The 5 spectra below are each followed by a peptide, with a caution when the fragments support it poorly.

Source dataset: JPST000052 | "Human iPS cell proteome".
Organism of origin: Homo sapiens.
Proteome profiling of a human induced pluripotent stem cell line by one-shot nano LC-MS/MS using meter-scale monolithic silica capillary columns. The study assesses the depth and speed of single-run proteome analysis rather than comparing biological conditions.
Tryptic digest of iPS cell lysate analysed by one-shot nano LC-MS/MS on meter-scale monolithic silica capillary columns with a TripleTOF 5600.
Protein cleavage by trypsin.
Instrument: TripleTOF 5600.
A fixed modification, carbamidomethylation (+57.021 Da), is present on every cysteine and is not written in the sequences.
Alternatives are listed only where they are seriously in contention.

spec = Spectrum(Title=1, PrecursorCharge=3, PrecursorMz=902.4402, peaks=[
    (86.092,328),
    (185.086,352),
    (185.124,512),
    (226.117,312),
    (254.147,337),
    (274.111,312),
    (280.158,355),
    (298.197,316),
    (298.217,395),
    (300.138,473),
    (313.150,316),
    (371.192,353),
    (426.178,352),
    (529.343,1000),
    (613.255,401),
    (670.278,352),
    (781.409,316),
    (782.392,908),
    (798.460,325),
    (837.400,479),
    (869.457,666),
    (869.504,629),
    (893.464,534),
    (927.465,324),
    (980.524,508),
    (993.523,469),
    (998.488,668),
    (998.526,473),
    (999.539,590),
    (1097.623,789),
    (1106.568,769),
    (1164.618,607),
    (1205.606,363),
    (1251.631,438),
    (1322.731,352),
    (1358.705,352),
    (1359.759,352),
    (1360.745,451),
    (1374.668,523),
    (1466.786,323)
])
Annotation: -
Proposed peptides: unknown
Observed mass: 2704.299 Da

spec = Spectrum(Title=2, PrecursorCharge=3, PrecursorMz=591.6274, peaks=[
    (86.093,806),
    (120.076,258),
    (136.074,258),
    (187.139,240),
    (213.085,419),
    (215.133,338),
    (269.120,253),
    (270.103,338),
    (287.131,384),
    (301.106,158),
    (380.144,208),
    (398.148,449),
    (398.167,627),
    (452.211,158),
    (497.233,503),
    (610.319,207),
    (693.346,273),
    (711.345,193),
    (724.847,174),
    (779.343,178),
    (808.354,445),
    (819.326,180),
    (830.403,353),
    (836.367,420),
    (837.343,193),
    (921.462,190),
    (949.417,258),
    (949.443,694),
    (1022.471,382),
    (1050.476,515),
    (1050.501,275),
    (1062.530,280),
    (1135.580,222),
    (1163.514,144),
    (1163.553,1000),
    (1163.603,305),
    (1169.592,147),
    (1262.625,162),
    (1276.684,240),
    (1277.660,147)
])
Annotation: y4 = 497.233, b11 = 1062.530, y5 = 610.319
Proposed peptides:
  TVLTSSSPSAMTLSYLD	0.60
Observed mass: 1771.860 Da

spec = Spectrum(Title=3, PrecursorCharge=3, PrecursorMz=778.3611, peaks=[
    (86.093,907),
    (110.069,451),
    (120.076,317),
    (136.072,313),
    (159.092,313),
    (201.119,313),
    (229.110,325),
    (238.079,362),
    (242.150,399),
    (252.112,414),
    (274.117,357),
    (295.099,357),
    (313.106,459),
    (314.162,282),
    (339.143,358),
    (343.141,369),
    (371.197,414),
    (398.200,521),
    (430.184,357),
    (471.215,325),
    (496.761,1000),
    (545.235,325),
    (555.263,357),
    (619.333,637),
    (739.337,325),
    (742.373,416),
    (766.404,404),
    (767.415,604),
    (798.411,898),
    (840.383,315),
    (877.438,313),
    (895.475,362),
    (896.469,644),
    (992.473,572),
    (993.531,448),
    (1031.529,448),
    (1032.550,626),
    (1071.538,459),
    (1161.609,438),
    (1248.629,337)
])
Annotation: -
Proposed peptides: unidentified
Observed mass: 2332.061 Da

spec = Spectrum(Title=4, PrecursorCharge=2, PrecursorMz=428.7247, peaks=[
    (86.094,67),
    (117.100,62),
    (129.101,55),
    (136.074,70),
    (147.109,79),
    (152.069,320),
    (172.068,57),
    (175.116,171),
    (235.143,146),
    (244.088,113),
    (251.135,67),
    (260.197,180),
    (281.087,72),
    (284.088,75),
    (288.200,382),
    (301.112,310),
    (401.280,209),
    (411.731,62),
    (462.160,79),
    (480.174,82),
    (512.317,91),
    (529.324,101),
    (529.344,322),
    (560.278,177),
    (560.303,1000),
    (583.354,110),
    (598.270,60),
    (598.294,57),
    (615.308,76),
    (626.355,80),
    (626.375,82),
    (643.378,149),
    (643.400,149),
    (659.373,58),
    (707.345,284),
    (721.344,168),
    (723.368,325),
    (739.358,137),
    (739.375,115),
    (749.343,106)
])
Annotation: -
Proposed peptides: no confident match
Observed mass: 855.435 Da

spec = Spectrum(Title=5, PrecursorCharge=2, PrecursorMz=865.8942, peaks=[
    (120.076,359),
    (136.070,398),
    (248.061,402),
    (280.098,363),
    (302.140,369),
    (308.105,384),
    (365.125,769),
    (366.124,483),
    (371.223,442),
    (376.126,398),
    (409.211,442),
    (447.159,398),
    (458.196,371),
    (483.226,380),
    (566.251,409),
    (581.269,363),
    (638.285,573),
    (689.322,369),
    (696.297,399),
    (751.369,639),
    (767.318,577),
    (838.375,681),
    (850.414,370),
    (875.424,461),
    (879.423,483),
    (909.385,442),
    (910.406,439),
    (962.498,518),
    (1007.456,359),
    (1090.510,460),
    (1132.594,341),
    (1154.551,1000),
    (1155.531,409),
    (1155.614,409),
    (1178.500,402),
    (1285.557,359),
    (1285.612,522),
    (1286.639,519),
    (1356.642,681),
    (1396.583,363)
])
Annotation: -
Proposed peptides: none found
Observed mass: 1729.774 Da